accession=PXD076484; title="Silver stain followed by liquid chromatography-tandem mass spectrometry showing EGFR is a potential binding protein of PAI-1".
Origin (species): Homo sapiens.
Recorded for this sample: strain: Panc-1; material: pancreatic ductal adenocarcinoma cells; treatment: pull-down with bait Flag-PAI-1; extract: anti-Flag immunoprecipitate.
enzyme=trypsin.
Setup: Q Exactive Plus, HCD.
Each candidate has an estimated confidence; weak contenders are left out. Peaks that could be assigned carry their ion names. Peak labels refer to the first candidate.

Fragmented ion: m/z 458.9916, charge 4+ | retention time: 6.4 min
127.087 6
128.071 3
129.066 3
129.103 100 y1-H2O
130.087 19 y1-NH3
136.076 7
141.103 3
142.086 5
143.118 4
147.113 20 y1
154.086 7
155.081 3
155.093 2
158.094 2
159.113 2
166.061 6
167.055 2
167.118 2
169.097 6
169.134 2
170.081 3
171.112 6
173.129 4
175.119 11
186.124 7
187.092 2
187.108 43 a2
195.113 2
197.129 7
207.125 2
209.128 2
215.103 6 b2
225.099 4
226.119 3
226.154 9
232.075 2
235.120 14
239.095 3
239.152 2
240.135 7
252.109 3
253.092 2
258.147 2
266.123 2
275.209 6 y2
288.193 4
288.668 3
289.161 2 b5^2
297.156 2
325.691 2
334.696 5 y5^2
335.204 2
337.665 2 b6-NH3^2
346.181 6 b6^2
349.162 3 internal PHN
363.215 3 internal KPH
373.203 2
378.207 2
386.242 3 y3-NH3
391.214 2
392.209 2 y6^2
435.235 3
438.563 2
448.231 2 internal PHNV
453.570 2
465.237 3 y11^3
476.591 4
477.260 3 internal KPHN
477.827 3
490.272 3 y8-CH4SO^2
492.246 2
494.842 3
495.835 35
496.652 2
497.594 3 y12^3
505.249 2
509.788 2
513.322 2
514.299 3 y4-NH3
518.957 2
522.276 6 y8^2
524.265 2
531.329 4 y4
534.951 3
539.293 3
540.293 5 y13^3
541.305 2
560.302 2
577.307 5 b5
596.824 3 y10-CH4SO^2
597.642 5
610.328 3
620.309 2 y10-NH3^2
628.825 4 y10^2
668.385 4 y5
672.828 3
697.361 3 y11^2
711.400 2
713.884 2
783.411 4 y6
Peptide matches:
* DVKPHNVM(+15.99)IDHQQKK (0.99)
Modifications: oxidation on M8 | Molecular formula: C78H129N25O24S | Share of listed intensity explained: 50% | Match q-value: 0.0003 | Taxon: Homo sapiens | Precursor neutral mass: 1831.937 Da | Stretches of unproven order: D1-V2, M8-I9